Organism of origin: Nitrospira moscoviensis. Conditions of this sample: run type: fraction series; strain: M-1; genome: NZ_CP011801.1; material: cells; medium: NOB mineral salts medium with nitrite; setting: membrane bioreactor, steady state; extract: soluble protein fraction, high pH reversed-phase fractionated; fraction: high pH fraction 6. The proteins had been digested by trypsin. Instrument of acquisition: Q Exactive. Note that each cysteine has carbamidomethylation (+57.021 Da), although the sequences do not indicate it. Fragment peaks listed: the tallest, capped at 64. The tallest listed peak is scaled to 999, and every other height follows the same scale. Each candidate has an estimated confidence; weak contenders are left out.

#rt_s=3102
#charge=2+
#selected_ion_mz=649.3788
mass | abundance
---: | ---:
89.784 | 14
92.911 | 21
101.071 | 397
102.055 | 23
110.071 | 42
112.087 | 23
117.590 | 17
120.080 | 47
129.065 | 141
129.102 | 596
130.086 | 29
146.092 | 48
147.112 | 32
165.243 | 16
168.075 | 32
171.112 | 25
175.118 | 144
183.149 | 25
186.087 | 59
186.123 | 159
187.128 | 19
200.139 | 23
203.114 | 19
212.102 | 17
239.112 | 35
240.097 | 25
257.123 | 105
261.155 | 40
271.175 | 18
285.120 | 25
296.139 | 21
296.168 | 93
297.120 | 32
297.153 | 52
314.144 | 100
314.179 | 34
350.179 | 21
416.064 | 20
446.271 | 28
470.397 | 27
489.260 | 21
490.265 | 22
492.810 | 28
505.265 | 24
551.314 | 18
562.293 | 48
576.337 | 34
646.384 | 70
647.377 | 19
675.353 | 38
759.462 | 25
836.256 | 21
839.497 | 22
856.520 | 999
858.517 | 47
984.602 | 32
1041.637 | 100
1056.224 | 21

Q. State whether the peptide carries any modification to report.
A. No, there is none to report.

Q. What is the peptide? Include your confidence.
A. GAQGKPLSISALR
ID confidence: firm
Alternatives: none found

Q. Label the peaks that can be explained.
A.
m/z 101.071: a2
m/z 112.087: immonium R-NH3
m/z 129.065: b2
m/z 175.118: y1
m/z 186.087: QG internal
m/z 186.123: GK internal
m/z 187.128: GK internal isotope
m/z 239.112: b3-H2O
m/z 240.097: b3-NH3
m/z 257.123: b3
m/z 271.175: y2-NH3
m/z 297.120: b4-NH3
m/z 314.144: b4
m/z 314.179: QGK internal
m/z 446.271: y4
m/z 492.810: y9 2+
m/z 646.384: y6
m/z 759.462: y7
m/z 839.497: y8-NH3
m/z 856.520: y8
m/z 1041.637: y10

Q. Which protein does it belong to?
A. Uncharacterized protein (NITMOv2_4475, A0A0K2GIZ3), residues 147 to 159.

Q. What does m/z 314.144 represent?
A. The signal at m/z 314.144 corresponds to b4, namely the first 4 residues (GAQG), charge 1+.

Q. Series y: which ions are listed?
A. y1, y4, y6, y7, y8, y9 and y10.